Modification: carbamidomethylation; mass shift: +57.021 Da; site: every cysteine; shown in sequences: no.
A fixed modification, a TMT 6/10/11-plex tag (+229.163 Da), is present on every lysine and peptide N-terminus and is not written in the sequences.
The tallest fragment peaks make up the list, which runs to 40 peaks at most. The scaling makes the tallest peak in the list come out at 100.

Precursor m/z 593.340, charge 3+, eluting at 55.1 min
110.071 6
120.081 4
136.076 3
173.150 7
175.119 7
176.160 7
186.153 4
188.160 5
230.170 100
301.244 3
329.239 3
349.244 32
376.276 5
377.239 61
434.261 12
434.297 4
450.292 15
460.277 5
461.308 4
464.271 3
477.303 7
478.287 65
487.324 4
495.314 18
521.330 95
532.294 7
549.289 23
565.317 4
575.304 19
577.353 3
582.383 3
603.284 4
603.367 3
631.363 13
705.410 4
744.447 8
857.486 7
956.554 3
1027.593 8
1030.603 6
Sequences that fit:
  STNVLVTEGASNK - 90%
Modified residues: only the fixed ones
Calculated mass: 1776.9987 Da
Matched intensity: 24%
Bonds covered: 6 of 12
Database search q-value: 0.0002
Precursor neutral mass: 1776.998 Da
Order taken from the database: S1-N3, V6-E8, G9-A10, S11-N12
Annotation: y1 376.276, y3 577.353, y5 705.410, b3 532.294, b4 631.363, b5 744.447, a4 603.367, intact tag 230.170

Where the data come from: Sample source (organism): Drosophila melanogaster. Digestion protease: trypsin. The method of fragmentation was HCD.